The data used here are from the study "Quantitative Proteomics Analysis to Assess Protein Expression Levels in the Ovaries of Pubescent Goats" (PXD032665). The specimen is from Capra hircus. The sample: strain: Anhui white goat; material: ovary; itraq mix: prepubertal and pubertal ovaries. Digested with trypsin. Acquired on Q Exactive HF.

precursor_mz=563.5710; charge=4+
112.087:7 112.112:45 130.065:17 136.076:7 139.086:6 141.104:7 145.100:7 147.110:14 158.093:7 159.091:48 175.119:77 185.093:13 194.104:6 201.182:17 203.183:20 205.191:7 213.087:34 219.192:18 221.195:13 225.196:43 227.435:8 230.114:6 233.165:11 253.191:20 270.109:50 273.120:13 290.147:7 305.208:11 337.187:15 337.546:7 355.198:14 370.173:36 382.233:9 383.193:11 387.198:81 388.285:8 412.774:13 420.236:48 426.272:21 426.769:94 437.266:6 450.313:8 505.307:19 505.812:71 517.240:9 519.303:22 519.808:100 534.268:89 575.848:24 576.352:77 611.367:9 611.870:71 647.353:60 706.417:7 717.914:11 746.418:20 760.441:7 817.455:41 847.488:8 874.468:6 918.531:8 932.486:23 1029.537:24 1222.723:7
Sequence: [+304.2054]-DK[+304.2054]WLAPDGLIFPDR
Estimated confidence: 0.99
Modifications: an iTRAQ 8-plex tag on the N-terminus and an iTRAQ 8-plex tag on K2
Backbone bonds with an ion: 13 of 13
Protein: type I protein arginine methyltransferase (PRMT1, A0A8C2RUU1)
Taxon: Capra hircus
Neutral mass: 2250.255 Da
Order not shown by the fragments: none
Assigned peaks:
175.12  y(1)
290.15  y(2)
387.20  y(3)
194.10  y(3)^2
534.27  y(4)
647.35  y(5)
760.44  y(6)
817.46  y(7)
932.49  y(8)
1029.54  y(9)
420.24  b(1)
426.77  b(2)^2
519.81  b(3)^2
576.35  b(4)^2
1222.72  b(5)
611.87  b(5)^2
717.91  b(7)^2
746.42  b(8)^2
158.09  y(1)-NH3
273.12  y(2)-NH3
370.17  y(3)-NH3
517.24  y(4)-NH3
185.09  int. PD-CO
213.09  int. PD
270.11  int. PDG
383.19  int. PDGL
112.09  R-NH3 immonium
159.09  W immonium